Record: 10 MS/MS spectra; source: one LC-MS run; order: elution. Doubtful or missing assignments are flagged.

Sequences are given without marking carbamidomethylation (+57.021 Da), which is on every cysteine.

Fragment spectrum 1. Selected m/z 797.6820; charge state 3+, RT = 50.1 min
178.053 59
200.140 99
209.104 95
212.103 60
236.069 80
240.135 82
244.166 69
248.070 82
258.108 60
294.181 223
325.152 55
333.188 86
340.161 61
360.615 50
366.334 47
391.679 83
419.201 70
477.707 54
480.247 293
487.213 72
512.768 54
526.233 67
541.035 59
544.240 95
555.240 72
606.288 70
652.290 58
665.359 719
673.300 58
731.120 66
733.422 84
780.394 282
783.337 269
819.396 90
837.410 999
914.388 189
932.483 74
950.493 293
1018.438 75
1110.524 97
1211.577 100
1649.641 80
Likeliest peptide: QEEKGPMMSCTCLGN[Deamidated]GKGEFK at M+2, probability 80% / another sequence or form, probability 20%
Fragment annotation: 248.070: internal SC | 258.108: b2 | 294.181: y2 | 333.188: y6²⁺ | 391.679: b7-H2O²⁺ | 419.201: y8²⁺ | 480.247: y4 | 555.240: b5-NH3 | 606.288: y11²⁺ | 652.290: b6-NH3 | 665.359: y6 | 780.394: y7 | 783.337: b7-NH3 | 819.396: y8-H2O | 837.410: y8 | 914.388: b8-NH3 | 932.483: y9-H2O | 950.493: y9 | 1018.438: b9 | 1110.524: y10 | 1211.577: y11

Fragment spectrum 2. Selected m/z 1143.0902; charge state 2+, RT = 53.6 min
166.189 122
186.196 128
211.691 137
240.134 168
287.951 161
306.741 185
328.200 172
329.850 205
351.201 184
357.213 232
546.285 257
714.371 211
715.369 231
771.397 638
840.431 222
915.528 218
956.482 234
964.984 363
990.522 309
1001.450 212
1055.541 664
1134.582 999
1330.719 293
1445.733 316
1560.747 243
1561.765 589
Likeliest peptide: EKVGPLTN[Deamidated]DFKGQVGPAAEQAK, probability 90%
Calculated monoisotopic mass: 2284.1699 Da; Explained intensity: 63%; Backbone bonds with an ion: 8 of 21
Fragment annotation: 240.134: b2-H2O | 357.213: b3 | 546.285: y5 | 714.371: y7 | 771.397: y8 | 840.431: b8 | 956.482: y19-NH3²⁺ | 964.984: y19²⁺ | 1055.541: y11 | 1134.582: prec-NH3²⁺ | 1330.719: y13 | 1445.733: y14 | 1560.747: y15

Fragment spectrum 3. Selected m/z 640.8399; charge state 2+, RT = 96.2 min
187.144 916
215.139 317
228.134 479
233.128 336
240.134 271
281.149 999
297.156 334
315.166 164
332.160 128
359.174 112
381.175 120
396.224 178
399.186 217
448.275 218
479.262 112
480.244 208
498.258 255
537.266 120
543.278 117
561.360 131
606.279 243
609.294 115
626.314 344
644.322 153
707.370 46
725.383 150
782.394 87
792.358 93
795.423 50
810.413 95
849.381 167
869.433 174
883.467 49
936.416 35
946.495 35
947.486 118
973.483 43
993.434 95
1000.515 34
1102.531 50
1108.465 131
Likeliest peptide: VQSVETVGSLYV, probability 90%
Calculated monoisotopic mass: 1279.6660 Da; Explained intensity: 40%; Backbone bonds with an ion: 5 of 11; Cleavage: one end was not made by the enzyme
Fragment annotation: 228.134: b2 | 281.149: y2 | 297.156: b3-H2O | 315.166: b3 | 396.224: b4-H2O | 543.278: b5 | 626.314: b6-H2O | 644.322: b6 | 725.383: b7-H2O | 782.394: b8-H2O | 869.433: b9-H2O | 1000.515: b10

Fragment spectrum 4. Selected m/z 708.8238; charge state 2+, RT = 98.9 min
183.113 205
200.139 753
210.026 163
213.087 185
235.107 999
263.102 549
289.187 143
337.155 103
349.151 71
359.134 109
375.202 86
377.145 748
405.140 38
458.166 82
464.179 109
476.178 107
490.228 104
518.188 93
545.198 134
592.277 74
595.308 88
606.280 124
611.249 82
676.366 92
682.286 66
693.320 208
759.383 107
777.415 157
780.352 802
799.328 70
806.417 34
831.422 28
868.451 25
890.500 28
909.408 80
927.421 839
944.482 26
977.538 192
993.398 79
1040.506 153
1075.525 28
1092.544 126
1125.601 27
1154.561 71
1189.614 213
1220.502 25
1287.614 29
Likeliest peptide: DFNLFSSD[Dehydrated]GYAAK, probability 85% / another sequence or form, probability 15%
Calculated monoisotopic mass: 1415.6357 Da; Explained intensity: 66%; Backbone bonds with an ion: 6 of 12
Fragment annotation: 200.139: y2-H2O | 235.107: a2 | 263.102: b2 | 289.187: y3 | 349.151: a3 | 359.134: b3-H2O | 375.202: internal FNL | 377.145: b3 | 405.140: internal SD[Dehydrated]GY | 490.228: b4 | 693.320: y7 | 780.352: y8 | 909.408: y9-H2O | 927.421: y9 | 1040.506: y10

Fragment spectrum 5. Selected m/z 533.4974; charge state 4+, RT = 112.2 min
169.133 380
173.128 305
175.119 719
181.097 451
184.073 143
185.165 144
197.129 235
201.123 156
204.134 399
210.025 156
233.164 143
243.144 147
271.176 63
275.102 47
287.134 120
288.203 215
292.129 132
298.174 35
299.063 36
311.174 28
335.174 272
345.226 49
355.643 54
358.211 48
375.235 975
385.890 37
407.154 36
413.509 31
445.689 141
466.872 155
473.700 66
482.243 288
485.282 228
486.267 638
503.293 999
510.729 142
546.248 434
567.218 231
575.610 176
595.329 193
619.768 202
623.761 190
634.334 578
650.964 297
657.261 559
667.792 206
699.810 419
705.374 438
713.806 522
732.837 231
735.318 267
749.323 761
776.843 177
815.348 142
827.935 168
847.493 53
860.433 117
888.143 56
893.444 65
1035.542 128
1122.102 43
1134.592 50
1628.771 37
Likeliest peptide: YQDFLGKEYMIAMQSLR with a calcium ion in place of two protons (+37.947 Da); the site is not settled, probability 90%
Fragment annotation: 173.128: internal SL-CO | 175.119: y1 | 201.123: internal SL | 243.144: y4-H2O²⁺ | 271.176: y2-NH3 | 275.102: b2-NH3 | 288.203: y2 | 292.129: b2 | 358.211: y3-NH3 | 375.235: y3 | 407.154: b3 | 485.282: y4-H2O | 486.267: y4-NH3 | 503.293: y4 | 575.610: y14³⁺ | 634.334: y5 | 657.261: b10²⁺ | 705.374: y6 | 713.806: b11²⁺ | 732.837: y12²⁺ | 749.323: b12²⁺

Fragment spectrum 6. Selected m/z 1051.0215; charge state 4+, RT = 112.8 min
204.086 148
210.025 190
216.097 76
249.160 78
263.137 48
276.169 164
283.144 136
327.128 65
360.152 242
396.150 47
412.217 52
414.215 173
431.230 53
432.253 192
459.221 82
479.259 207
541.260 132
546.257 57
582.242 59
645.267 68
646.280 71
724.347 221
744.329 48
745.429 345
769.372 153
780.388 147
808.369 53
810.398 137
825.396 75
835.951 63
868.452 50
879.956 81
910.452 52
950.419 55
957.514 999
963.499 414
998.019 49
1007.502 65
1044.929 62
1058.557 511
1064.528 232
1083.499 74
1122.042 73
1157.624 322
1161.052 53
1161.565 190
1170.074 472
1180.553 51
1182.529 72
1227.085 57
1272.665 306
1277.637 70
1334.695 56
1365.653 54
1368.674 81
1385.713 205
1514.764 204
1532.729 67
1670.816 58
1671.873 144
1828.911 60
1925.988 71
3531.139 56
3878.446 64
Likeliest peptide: YFKPGMPFDVSVYITNPDNSPASGVEIDVTPDNAKGVTR at M+3, probability 90%
Calculated monoisotopic mass: 4197.0365 Da; Explained intensity: 73%; Backbone bonds with an ion: 18 of 38
Fragment annotation: 216.097: internal TN | 263.137: internal VY | 276.169: y2 | 283.144: a2 | 327.128: internal NPD | 360.152: internal PFD | 412.217: internal PASGV | 414.215: internal KPGM | 432.253: y4 | 459.221: internal PFDV | 479.259: y9²⁺ | 541.260: internal PASGVE | 546.257: internal PFDVS | 645.267: internal PGMPFD | 724.347: b6 | 745.429: y7 | 780.388: y23³⁺ | 835.951: y16²⁺ | 957.514: y9 | 963.499: y19²⁺ | 998.019: y20-H2O²⁺ | 1058.557: y10 | 1083.499: b9 | 1157.624: y11 | 1161.052: y23-H2O²⁺ | 1161.565: y23-NH3²⁺ | 1170.074: y23²⁺ | 1227.085: y24²⁺ | 1272.665: y12 | 1277.637: y25²⁺ | 1368.674: b12 | 1385.713: y13 | 1514.764: y14 | 1828.911: y18 | 1925.988: y19

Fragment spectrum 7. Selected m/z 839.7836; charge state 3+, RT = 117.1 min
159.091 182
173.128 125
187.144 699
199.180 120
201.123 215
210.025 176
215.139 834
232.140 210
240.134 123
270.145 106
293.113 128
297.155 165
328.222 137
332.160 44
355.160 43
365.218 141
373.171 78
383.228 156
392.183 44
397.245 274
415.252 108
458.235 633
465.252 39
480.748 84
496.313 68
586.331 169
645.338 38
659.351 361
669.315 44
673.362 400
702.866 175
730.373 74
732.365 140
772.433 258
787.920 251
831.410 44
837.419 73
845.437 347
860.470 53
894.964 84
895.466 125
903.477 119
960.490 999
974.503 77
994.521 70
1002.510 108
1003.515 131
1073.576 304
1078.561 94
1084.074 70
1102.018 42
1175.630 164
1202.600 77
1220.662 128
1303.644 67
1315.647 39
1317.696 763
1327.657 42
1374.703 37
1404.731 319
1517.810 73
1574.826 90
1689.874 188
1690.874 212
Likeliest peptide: TLLSVGGTVN[Deamidated]GLSPFIGMVSKPEGR, probability 99%
Calculated monoisotopic mass: 2516.3309 Da; Explained intensity: 75%; Backbone bonds with an ion: 18 of 24
Fragment annotation: 173.128: internal LS-CO | 187.144: a2 | 201.123: internal LS | 215.139: b2 | 232.140: y2 | 328.222: b3 | 332.160: internal SPF | 373.171: internal GTVN[Deamidated] | 397.245: b4-H2O | 415.252: b4 | 458.235: y4 | 480.748: y9²⁺ | 496.313: b5-H2O | 586.331: y5 | 645.338: internal PFIGMV | 659.351: y12²⁺ | 673.362: y6 | 702.866: y13²⁺ | 772.433: y7 | 787.920: y15²⁺ | 845.437: y16²⁺ | 894.964: y17²⁺ | 895.466: y17²⁺ 13C | 903.477: y8 | 960.490: y9 | 1002.510: y20²⁺ | 1073.576: y10 | 1317.696: y12 | 1404.731: y13 | 1517.810: y14 | 1574.826: y15 | 1689.874: y16 | 1690.874: y16 13C

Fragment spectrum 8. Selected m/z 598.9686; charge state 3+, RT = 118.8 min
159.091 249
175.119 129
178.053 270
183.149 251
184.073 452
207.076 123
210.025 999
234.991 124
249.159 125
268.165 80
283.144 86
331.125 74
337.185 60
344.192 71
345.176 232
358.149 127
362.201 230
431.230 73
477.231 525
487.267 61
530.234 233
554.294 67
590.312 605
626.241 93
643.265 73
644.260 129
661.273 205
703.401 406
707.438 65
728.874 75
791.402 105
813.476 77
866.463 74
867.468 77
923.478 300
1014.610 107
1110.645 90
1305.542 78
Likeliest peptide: TAGWNMPLGYLIDQSK at M+1, probability 99%
Calculated monoisotopic mass: 1792.8818 Da; Explained intensity: 50%; Backbone bonds with an ion: 8 of 15
Fragment annotation: 159.091: imm W | 268.165: internal PLG | 331.125: internal DQS | 344.192: y3-H2O | 345.176: y3-NH3 | 358.149: internal GWN | 362.201: y3 | 431.230: internal PLGY | 477.231: y4 | 530.234: b5 | 590.312: y5 | 643.265: b6-H2O | 661.273: b6 | 703.401: y6 | 866.463: y7 | 867.468: y7 13C | 923.478: y8

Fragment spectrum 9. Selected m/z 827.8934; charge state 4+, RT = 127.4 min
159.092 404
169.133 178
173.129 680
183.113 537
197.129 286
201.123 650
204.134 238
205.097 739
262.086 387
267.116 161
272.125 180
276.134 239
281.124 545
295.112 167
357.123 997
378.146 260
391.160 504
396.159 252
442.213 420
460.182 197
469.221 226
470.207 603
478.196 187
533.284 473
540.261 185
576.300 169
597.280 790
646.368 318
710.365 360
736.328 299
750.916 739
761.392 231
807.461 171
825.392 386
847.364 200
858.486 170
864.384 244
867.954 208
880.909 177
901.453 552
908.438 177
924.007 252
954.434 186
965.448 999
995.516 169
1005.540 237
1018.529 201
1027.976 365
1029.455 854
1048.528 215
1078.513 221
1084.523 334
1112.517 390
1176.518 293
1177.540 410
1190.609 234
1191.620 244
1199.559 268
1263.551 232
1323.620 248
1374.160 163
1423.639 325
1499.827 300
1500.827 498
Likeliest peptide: VTVTCTSGFWIFFSHLTEDTIQCKEDGK at M+2, probability 90%
Calculated monoisotopic mass: 3305.5373 Da; Explained intensity: 29%; Backbone bonds with an ion: 13 of 27
Fragment annotation: 159.092: imm W | 173.129: a2 | 183.113: b2-H2O | 201.123: b2 | 204.134: y2 | 576.300: y5 | 597.280: y10²⁺ | 736.328: y6 | 847.364: y7-NH3 | 864.384: y7 | 880.909: y15²⁺ | 954.434: y16²⁺ | 1027.976: y17²⁺ | 1078.513: y9 | 1084.523: y18²⁺ | 1176.518: y10-NH3 | 1177.540: y19²⁺ | 1423.639: y12

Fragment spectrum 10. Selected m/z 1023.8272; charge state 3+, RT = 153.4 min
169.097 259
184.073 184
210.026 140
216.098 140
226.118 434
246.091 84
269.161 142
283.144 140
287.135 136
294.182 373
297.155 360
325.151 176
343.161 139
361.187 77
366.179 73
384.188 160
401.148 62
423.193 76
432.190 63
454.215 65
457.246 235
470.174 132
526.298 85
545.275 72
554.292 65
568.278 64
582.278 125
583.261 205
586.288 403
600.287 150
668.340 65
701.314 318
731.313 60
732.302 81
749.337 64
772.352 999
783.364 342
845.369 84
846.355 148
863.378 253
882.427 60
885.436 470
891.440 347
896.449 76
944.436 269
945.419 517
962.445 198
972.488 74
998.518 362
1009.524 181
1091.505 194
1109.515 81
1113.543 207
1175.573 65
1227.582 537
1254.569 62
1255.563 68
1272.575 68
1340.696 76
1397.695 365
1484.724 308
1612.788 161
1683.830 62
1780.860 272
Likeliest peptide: QSAMSIMNVFYP[Oxidation]AGASGLNDLIADEYFK at M+1, probability 90%
Calculated monoisotopic mass: 3067.4307 Da; Explained intensity: 63%; Backbone bonds with an ion: 20 of 27
Fragment annotation: 216.098: b2 | 246.091: internal MN | 287.135: b3 | 294.182: y2 | 343.161: internal LND | 361.187: internal NVF | 401.148: b4-NH3 | 457.246: y3 | 568.278: y4-H2O | 586.288: y4 | 600.287: b6-H2O | 701.314: y5 | 732.302: b7-NH3 | 749.337: b7 | 772.352: y6 | 845.369: b8-H2O | 846.355: b8-NH3 | 863.378: b8 | 885.436: y7 | 944.436: b9-H2O | 945.419: b9-NH3 | 962.445: b9 | 998.518: y8 | 1091.505: b10-H2O | 1109.515: b10 | 1113.543: y9 | 1227.582: y10 | 1254.569: b11-H2O | 1255.563: b11-NH3 | 1272.575: b11 | 1397.695: y12 | 1484.724: y13 | 1612.788: y15 | 1683.830: y16

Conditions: The sample originates from Salmo salar. The sample: material: blood plasma. Protease: trypsin. Instrument for these spectra: Q Exactive.